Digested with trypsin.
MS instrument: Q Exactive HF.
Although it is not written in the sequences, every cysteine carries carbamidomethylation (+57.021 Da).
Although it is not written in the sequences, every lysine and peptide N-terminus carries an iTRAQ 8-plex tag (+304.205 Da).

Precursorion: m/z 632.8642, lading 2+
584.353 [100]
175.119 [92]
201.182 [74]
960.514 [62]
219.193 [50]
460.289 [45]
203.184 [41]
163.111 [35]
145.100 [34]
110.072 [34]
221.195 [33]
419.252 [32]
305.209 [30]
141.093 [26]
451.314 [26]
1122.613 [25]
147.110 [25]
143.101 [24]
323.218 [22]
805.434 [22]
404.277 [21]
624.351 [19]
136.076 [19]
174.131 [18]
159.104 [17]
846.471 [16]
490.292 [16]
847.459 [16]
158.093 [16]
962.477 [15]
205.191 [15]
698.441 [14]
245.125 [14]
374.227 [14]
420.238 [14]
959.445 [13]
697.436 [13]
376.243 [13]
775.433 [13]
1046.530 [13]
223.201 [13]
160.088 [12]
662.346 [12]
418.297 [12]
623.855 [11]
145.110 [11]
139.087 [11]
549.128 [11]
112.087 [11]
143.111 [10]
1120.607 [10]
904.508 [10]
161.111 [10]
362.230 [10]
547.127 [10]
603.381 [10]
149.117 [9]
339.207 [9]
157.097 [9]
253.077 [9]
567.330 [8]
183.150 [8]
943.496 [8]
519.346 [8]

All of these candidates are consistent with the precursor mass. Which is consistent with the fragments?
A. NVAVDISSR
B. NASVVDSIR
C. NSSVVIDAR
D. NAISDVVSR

D fits best. How many b and y ions match? 3 for A, 5 for B, 3 for C and 10 for D.

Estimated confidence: firm, 99%
Matched peaks: y1 175.119; y4 460.289; y6 662.346; y7 775.433; y8 846.471; b1 419.252; b2 490.292; b3 603.381; b5 805.434; b6 904.508; y1-17 158.093; y2-17 245.125; prec-18^2 623.855; prec-17^2 624.351; imm(R-17) 112.087